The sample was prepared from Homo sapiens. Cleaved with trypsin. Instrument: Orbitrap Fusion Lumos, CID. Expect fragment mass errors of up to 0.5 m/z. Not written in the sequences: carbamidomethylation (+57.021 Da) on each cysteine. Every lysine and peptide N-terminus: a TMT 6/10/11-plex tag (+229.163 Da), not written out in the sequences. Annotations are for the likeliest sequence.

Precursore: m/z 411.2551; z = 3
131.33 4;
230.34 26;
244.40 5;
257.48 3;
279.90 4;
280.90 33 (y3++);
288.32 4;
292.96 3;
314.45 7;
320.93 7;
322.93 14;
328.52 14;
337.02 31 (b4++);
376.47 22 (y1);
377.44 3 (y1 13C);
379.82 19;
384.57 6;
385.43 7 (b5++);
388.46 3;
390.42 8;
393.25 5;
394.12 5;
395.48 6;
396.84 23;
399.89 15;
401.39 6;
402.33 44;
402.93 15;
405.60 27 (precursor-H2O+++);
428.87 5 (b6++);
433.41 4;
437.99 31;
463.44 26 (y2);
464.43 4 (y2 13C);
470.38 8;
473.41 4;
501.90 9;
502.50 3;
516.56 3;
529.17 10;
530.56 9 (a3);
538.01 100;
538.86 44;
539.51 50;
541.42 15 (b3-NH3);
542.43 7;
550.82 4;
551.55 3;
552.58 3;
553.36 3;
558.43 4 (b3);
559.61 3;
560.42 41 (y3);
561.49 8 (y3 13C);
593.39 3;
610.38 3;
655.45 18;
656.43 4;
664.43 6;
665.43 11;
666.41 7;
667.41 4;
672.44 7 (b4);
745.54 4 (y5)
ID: RTANPSK (0.98)
Mods: only the fixed ones | Chemical formula: C47[13C]8H96N14[15N]2O15 | Calculated mass: 1230.7450 Da | Backbone bonds with an ion: 5 of 6 | Protein match: Clathrin interactor 1 (CLINT1, Q14677) | Position in protein: 277-283 | Precursor neutral mass: 1230.743 Da